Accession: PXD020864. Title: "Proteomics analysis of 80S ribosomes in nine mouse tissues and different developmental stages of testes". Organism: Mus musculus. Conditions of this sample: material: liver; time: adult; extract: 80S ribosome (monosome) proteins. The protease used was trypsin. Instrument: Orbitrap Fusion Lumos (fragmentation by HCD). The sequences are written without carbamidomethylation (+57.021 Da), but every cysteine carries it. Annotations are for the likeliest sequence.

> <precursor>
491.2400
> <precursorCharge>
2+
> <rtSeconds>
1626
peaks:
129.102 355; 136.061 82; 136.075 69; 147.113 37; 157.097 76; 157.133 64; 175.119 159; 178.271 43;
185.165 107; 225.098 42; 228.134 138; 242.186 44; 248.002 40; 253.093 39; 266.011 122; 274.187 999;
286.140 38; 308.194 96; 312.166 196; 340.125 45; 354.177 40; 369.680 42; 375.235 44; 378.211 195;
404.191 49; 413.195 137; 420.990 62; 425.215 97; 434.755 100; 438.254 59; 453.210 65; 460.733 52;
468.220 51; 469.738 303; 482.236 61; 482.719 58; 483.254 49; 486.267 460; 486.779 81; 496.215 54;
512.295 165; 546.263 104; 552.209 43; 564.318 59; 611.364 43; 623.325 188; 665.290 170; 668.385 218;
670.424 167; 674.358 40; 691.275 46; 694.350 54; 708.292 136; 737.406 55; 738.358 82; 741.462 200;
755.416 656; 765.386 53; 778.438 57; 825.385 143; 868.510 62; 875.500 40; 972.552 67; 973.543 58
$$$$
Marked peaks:
129.102	a1
157.097	b1
175.119	y1
225.098	int. DH-CO
253.093	int. DH
274.187	y2
312.166	y5^2+
340.125	int. SDH
369.680	y6^2+
413.195	y7^2+
468.220	a4
482.236	precursor-H2O^2+
486.267	y4
496.215	b4
623.325	y5
708.292	b6
738.358	y6
825.385	y7
Sequence: (carb)-LSDHPDVR, strong, 85%
Molecular formula: C40H64N14O15
Monoisotopic mass: 980.4676 Da
Explained intensity: 42%
Bonds covered: 6 of 7
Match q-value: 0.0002
Protein: Cytosolic 10-formyltetrahydrofolate dehydrogenase (Aldh1l1, Q8R0Y6)
Location: 637-644
Taxon: Mus musculus
Neutral mass: 980.465 Da
Residues whose order the peaks leave open: P5-D6